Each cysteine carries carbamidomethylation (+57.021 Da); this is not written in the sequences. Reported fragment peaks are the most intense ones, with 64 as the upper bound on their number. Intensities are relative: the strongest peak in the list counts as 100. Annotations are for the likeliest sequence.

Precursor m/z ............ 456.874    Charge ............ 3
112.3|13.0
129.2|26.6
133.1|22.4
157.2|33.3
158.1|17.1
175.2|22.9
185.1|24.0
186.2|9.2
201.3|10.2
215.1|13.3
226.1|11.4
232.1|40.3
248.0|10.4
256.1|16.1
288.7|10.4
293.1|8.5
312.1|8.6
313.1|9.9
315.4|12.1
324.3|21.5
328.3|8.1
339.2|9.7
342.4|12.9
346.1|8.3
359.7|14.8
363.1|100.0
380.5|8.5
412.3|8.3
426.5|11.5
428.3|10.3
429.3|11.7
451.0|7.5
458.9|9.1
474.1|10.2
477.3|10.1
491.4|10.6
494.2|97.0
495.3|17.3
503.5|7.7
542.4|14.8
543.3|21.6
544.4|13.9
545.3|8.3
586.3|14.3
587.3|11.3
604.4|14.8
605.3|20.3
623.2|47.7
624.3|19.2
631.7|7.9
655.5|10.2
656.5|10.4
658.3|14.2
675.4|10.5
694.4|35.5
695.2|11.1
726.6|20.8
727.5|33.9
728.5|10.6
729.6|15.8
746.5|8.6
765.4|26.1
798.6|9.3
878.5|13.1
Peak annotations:
y(1) 175.2
y(2) 232.1
y(4) 494.2
y(5) 623.2
y(6) 694.4
y(7) 765.4
y(8) 878.5
b(2) 248.0
b(6) 675.4
y(1)-H2O 157.2
y(2)-NH3 215.1
y(3)-NH3 346.1
b(8)-H2O^2+ 429.3
a(1) 133.1
b(3) or y(3) 363.1
y(5)-H2O or y(11)^2+ 605.3
precursor-H2O^3+ 451.0
y(4) isotope 495.3
y(5) isotope 624.3
y(6) isotope 695.2
Candidate: CSDKLAAEMMGR
Confidence: 99%
Modified residues: only the fixed ones
Chemical formula: C53H93N17O19S3
Matched intensity: 50%
Cleavages seen: 8 of 11
From protein: DNA-directed RNA polymerase subunit beta' (rpoC, A9W8N9)
Location: 699-710

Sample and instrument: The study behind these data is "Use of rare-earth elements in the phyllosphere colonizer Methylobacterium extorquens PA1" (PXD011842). The origin of the sample is Methylorubrum extorquens PA1. Experimental condition: strain: PA1; material: bacterial cells. Proteolysis: trypsin. The measurements used Orbitrap Fusion as the mass spectrometer and HCD for fragmentation. Low-resolution MS/MS; allow 0.5 m/z on fragment masses.